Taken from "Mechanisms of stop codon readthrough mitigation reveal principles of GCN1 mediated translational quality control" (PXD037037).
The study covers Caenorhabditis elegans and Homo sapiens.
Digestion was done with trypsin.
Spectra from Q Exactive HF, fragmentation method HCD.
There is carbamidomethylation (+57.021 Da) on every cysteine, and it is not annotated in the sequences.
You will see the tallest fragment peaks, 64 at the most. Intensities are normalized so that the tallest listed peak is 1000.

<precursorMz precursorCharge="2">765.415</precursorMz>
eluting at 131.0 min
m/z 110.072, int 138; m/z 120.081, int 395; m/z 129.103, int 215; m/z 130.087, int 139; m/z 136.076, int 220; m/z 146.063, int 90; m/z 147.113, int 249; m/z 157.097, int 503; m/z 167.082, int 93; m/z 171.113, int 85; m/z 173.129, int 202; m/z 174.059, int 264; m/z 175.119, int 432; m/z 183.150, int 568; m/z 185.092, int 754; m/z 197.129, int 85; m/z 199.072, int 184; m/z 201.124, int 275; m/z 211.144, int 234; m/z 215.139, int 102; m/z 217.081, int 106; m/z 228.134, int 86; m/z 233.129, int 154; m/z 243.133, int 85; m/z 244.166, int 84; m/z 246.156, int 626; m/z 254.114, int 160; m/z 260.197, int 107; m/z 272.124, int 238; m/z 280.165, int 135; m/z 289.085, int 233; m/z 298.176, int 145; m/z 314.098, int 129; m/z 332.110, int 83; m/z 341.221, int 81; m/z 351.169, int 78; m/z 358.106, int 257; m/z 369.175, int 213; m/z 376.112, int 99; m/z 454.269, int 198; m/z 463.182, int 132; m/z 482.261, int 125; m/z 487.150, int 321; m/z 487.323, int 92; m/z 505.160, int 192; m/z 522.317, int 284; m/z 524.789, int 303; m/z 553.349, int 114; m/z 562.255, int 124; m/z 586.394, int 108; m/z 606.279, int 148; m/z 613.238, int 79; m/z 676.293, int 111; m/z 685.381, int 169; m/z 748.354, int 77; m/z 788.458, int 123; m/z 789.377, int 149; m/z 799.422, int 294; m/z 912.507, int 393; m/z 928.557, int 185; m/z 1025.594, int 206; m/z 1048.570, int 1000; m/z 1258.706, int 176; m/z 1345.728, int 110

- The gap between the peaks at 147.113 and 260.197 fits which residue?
  The match is leucine or isoleucine (L/I): gap 113.084, residue mass 113.084.

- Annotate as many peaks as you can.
  y1 147.11; y2 260.20; y4 487.32; y5 586.39; y7 788.46; y9 1048.57; y9^2 524.79; y11 1258.71; y12 1345.73; b2 185.09; b3 272.12; b4 369.18; b5 482.26; y1-18 129.10; y1-17 130.09; b2-18 167.08; b3-18 254.11; b4-18 351.17; a2 157.10; a5 454.27; SPI-18 internal 280.17; SPI internal 298.18; NLL internal 341.22; PYSD internal 463.18; PYSDV internal 562.26; PYSDVN internal 676.29; imm. Y 136.08

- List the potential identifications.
  SPSPIPYSDVNLLK - 0.99